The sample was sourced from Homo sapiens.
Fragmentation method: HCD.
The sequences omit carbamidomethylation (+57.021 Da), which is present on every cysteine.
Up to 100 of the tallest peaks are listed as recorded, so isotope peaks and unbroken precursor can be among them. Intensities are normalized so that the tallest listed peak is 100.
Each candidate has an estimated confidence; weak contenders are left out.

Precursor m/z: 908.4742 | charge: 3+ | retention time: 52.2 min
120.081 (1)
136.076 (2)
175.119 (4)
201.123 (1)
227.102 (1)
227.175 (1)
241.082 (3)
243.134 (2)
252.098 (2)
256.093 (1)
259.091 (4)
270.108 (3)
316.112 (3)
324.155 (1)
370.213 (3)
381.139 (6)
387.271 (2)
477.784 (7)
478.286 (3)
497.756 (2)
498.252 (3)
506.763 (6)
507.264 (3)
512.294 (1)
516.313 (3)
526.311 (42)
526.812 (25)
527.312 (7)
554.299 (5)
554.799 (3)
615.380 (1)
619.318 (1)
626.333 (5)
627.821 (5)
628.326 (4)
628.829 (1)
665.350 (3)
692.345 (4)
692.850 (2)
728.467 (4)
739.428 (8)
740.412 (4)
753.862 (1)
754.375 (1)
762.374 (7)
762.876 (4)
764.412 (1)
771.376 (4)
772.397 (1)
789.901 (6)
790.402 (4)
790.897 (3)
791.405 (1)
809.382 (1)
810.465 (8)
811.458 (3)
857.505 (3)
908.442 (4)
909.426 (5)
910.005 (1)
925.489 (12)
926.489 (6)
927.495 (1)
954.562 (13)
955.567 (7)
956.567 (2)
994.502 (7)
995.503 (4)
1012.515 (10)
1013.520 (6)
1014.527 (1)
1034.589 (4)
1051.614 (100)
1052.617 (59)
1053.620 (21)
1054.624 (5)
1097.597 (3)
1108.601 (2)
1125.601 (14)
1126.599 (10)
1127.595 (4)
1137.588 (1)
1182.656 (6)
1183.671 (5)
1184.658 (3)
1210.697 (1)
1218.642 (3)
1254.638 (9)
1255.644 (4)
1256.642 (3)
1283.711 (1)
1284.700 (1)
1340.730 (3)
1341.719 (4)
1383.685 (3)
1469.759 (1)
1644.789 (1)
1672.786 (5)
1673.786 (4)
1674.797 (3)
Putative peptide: RQLNNLADSIEEGTMPPELVEVIR [confident, 99%]
Modifications: none
Theoretical neutral mass: 2722.3960 Da
Mass error: +1.8 ppm
Bond coverage: 19 of 23
Source protein: Guanine nucleotide-binding protein G(t) subunit alpha-2 (GNAT2, P19087)
Measured neutral mass: 2722.401 Da
Peak annotations:
175.119: y1
201.123: int SI
227.102: int PE
241.082: int EE-H2O
243.134: int IE
259.091: int EE
316.112: int EEG
324.155: int PPE
370.213: b6 2+
387.271: y3
477.784: y8 2+
478.286: y8 2+ 13C
497.756: b9-H2O 2+
498.252: b9-NH3 2+
506.763: b9 2+
507.264: b9 2+ 13C
512.294: b4
516.313: y4
526.311: y9 2+
526.812: y9 2+ 13C
527.312: y9 2+ 13C2
554.299: b10-H2O 2+
554.799: b10-H2O 2+ 13C
615.380: y5
619.318: b11-NH3 2+
626.333: b5
627.821: b11 2+
628.326: b11 2+ 13C
628.829: b11 2+ 13C2
665.350: int PPELVE
692.345: b12 2+
692.850: b12 2+ 13C
728.467: y6
739.428: b6
762.374: b14-H2O 2+
762.876: b14-H2O 2+ 13C
771.376: b14 2+
810.465: b7
857.505: y7
925.489: b8
926.489: b8 13C
927.495: b8 13C2
954.562: y8
955.567: y8 13C
956.567: y8 13C2
994.502: b9-H2O
995.503: b9-H2O 13C
1012.515: b9
1013.520: b9 13C
1014.527: b9 13C2
1034.589: y9-NH3
1051.614: y9
1052.617: y9 13C
1053.620: y9 13C2
1054.624: y9 13C3
1125.601: b10
1126.599: b10 13C
1127.595: b10 13C2
1182.656: y10
1254.638: b11
1255.644: b11 13C
1256.642: b11 13C2
1283.711: y11
1340.730: y12
1383.685: b12
1469.759: y13
1644.789: a15
1672.786: b15
1673.786: b15 13C
1674.797: b15 13C2